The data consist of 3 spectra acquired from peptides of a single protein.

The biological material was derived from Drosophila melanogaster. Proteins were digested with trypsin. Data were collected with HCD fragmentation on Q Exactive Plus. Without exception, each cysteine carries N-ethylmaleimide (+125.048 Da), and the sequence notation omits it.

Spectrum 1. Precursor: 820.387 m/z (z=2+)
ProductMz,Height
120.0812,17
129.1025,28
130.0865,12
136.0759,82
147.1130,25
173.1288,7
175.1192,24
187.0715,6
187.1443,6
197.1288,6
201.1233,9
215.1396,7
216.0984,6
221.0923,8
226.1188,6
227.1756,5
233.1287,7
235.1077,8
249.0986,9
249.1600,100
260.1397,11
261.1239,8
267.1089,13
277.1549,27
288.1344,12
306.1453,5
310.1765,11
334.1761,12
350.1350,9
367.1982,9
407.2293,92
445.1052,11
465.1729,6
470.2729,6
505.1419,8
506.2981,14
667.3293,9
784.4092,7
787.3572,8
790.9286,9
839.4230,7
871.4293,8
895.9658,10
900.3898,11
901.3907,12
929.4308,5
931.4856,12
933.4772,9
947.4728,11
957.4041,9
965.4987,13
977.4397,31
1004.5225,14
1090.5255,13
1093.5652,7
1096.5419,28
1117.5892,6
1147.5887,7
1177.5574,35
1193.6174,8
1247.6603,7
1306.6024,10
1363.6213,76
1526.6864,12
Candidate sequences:
1. IYGESLCQDVPYK (99%)
Peak assignments:
129.10 → y1-H2O
130.09 → y1-NH3
136.08 → immonium Y
147.11 → y1
173.13 → internal SL-CO
187.07 → internal GE
197.13 → internal VP
201.12 → internal SL
221.09 → internal YG
233.13 → internal PY-CO
249.16 → a2
261.12 → internal PY
277.15 → b2
310.18 → y2
334.18 → b3
350.14 → internal YGE
407.23 → y3
506.30 → y4
977.44 → y7
1090.53 → y8
1177.56 → y9
1306.60 → y10
1363.62 → y11
1526.69 → y12

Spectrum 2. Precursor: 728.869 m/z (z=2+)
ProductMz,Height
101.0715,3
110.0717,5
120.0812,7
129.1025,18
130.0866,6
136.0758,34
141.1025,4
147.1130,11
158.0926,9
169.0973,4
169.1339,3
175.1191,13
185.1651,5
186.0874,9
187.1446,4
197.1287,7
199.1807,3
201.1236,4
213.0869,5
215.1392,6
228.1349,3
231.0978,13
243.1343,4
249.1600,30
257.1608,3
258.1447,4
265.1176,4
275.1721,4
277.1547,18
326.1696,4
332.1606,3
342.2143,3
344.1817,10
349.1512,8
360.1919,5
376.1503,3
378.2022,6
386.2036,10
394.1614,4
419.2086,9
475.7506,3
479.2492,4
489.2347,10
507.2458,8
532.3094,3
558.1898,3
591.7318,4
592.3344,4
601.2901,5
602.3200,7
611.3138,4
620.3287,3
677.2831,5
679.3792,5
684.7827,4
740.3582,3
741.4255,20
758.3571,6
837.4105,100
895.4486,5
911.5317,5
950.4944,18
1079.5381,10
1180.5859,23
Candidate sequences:
1. LYTELPETSFTR (99%)
Peak assignments:
120.08 → immonium F
136.08 → immonium Y
158.09 → y1-NH3
175.12 → y1
213.09 → internal TE-H2O
215.14 → internal EL-CO
231.10 → internal TE
243.13 → internal EL
249.16 → a2
265.12 → internal YT
277.15 → b2
326.17 → internal TEL-H2O
344.18 → internal TEL
360.19 → b3-H2O
376.15 → internal YTE-H2O
378.20 → b3
394.16 → internal YTE
419.21 → y7^2+
475.75 → y8^2+
479.25 → a4
489.23 → b4-H2O
507.25 → b4
592.33 → a5
602.32 → b5-H2O
611.31 → y5
620.33 → b5
740.36 → y6
837.41 → y7
950.49 → y8
1079.54 → y9
1180.59 → y10

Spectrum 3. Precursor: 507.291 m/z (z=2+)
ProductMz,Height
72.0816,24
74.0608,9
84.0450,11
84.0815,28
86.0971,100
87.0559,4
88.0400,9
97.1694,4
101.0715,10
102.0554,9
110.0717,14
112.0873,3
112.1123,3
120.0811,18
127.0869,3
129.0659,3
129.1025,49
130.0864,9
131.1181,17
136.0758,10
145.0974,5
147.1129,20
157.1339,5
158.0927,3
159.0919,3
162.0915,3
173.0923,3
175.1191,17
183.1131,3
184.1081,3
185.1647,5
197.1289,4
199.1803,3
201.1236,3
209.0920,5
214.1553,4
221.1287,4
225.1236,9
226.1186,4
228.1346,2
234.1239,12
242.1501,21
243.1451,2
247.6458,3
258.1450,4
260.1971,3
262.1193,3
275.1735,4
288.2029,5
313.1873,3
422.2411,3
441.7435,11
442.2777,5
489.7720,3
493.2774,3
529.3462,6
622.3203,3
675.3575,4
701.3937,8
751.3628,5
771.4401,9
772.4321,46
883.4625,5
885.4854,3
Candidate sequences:
1. LQAGDQLLR (99%)
Peak assignments:
84.05 → immonium Q-NH3
86.10 → immonium L/I
88.04 → immonium D
101.07 → immonium Q
112.09 → immonium R-NH3
158.09 → y1-NH3
175.12 → y1
214.16 → a2
225.12 → b2-NH3
242.15 → b2
288.20 → y2
313.19 → b3
441.74 → y8-H2O^2+
529.35 → y4
701.39 → y6
772.43 → y7
883.46 → y8-NH3
Another precursor seems to contribute: NFEEAFQK (2+), giving y1 147.11, b2 262.12, y2 275.17, y3 422.24, y4 493.28, y5 622.32, y6 751.36

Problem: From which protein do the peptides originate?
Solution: LD24616p (cno, Q95TT5).